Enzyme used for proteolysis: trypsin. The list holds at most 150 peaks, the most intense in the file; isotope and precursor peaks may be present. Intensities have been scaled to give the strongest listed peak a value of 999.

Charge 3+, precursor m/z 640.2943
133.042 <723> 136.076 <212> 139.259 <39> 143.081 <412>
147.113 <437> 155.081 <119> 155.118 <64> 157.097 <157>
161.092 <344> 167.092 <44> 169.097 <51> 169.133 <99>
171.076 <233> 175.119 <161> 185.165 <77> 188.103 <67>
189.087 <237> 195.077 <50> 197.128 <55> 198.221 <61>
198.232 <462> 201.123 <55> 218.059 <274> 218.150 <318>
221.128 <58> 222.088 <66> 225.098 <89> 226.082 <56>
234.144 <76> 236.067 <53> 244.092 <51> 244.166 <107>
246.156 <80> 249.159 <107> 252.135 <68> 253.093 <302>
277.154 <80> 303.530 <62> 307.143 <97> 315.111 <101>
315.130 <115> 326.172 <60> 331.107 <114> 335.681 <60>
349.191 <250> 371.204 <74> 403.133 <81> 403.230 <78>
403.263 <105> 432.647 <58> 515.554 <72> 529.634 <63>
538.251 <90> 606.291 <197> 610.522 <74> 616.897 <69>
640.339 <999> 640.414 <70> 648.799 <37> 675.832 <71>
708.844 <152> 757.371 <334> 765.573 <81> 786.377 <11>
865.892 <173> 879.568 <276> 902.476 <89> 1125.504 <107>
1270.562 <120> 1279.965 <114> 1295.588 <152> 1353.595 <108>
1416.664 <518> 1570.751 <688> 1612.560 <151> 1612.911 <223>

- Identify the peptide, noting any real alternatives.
  STC[+57.0215]GPPVEDRVDQEMAK
Reliability: very high, 99%

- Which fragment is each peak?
  - 133.04: imm. C(cam)
- 147.11: y1+
- 161.09: a2+
- 171.08: b2-H2O+
- 189.09: b2+
- 201.12: y2-NH3+
- 218.15: y2+
- 252.14: internal-GPP
- 315.11: internal-C[+57.0215]GP
- 326.17: internal-PVE
- 331.11: b3-H2O+
- 349.19: y3+
- 371.20: internal-DRV
- 538.25: internal-PPVED
- 606.29: y5+
- 708.84: y12++
- 757.37: y13++
- 865.89: y15++
- 1416.66: y12+
- 1570.75: y14+

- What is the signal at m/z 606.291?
  m/z 606.291 corresponds to y5+, i.e. the last 5 residues (QEMAK), charge 1+.